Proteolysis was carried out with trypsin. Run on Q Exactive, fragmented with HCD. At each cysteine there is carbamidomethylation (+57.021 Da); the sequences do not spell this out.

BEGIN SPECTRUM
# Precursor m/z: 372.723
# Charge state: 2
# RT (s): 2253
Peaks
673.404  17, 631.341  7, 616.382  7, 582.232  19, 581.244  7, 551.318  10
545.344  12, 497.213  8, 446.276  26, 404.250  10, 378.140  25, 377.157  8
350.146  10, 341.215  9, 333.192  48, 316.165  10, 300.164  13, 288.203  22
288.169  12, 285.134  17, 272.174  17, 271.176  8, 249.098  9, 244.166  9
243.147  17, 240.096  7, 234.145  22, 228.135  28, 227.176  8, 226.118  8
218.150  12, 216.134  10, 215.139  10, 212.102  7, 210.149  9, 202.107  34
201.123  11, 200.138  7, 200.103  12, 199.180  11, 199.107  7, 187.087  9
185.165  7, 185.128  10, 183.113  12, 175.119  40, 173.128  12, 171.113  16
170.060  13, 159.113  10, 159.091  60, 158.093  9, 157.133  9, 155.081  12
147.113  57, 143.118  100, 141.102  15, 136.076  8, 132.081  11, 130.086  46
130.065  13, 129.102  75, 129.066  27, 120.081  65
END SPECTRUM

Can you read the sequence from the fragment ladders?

The uncharged mass of the precursor at m/z 372.723 (2+) is 743.431 Da.

Reading the y ions from the C-terminus, with water plus a proton (19.018) as the start:
y1 147.113: +128.095 = K
y2 333.192: +186.079 = W
y3 446.276: +113.084 = L/I
y4 545.344: +99.068 = V
y5 616.382: +71.038 = A
y6 673.404: +57.022 = G
The whole peptide (MH+) lies 71.03 above the last y ion, matching A

b-ion series, N-terminus onward, starting at 1.007 (a proton):
b? 129.066: +128.059 = a gap that may be Q, or A + G (this step gives no order)
b? 200.103: +71.037 = A

The sequence assigned to this spectrum is AGAVLWK, and its computed mass is 743.433 Da. Note that the steps do not separate L from I.

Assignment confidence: confident
Labelled peaks:
147.11 y1+
333.19 y2+
446.28 y3+
545.34 y4+
616.38 y5+
673.40 y6+
129.07 b2+
200.10 b3+
129.10 y1-H2O+
130.09 y1-NH3+
316.17 y2-NH3+
228.14 internal GAV
159.09 imm. W